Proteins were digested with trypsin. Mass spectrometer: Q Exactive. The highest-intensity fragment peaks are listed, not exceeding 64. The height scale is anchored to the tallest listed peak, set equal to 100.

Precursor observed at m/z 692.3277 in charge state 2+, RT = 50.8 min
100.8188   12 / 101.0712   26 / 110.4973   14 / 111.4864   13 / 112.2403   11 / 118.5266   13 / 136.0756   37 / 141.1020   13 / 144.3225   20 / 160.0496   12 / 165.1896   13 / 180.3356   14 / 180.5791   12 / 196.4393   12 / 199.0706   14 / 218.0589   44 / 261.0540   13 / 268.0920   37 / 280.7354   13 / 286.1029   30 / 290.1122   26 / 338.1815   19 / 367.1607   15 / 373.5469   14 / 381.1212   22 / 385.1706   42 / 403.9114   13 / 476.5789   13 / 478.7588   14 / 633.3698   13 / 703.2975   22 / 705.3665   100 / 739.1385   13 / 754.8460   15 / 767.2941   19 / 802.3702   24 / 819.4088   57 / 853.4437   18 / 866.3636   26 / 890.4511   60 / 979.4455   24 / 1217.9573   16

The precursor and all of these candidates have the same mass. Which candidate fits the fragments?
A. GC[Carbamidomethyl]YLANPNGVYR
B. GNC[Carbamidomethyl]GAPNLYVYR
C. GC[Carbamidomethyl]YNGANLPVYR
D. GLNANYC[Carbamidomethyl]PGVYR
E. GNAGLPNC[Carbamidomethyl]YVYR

GC[Carbamidomethyl]YLANPNGVYR, option A. Ion types: b and y; matched: 6 for A, 1 for B, 3 for C, 1 for D and 1 for E.

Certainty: very high
Identified fragments: y2 = 338.1815 | y6 = 705.3665 | y7 = 819.4088 | y8 = 890.4511 | b2 = 218.0589 | b3 = 381.1212 | imm(Y) = 136.0756